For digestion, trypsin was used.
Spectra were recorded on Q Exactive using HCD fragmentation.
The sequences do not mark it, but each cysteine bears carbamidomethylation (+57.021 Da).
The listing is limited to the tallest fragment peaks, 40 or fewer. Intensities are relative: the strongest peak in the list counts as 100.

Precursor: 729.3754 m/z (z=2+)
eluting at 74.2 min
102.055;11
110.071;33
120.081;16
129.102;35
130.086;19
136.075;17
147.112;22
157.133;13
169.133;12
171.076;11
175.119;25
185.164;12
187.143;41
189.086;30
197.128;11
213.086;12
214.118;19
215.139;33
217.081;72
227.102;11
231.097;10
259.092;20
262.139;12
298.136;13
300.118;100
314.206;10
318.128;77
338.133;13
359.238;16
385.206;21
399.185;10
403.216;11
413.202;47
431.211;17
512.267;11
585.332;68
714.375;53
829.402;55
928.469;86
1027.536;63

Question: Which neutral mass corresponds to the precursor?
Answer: Taking the proton mass 1.00728 off the m/z and then multiplying by 2 gives 1456.736 Da.

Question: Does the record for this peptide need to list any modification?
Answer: Negative.

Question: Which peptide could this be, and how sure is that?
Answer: SETIVVDEPEAIR
Confidence: 0.99
Other contenders: none

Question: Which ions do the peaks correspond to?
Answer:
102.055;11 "imm E"
110.071;33 "none"
120.081;16 "none"
129.102;35 "none"
130.086;19 "none"
136.075;17 "none"
147.112;22 "none"
157.133;13 "none"
169.133;12 "none"
171.076;11 "none"
175.119;25 "y(1)"
185.164;12 "none"
187.143;41 "internal TI-CO"
189.086;30 "a(2)"
197.128;11 "internal TI-H2O"
213.086;12 "internal ET-H2O"
214.118;19 "none"
215.139;33 "internal TI"
217.081;72 "b(2)"
227.102;11 "internal EP"
231.097;10 "internal ET"
259.092;20 "none"
262.139;12 "none"
298.136;13 "internal PEA"
300.118;100 "b(3)-H2O"
314.206;10 "internal TIV"
318.128;77 "b(3)"
338.133;13 "none"
359.238;16 "y(3)"
385.206;21 "none"
399.185;10 "none"
403.216;11 "a(4)"
413.202;47 "b(4)-H2O"
431.211;17 "b(4)"
512.267;11 "b(5)-H2O"
585.332;68 "y(5)"
714.375;53 "y(6)"
829.402;55 "y(7)"
928.469;86 "y(8)"
1027.536;63 "y(9)"

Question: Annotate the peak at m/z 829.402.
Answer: m/z 829.402 is y(7): the last 7 residues (DEPEAIR), charge 1+.

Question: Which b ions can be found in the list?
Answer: b2, b3 and b4.

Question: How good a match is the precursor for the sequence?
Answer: Using the theoretical m/z of 729.3777, one obtains an error of -3.2 ppm.

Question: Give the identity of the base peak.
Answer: The peak at m/z 300.118 is assigned to b(3)-H2O, which represents the first 3 residues (SET), charge 1+ after loss of water.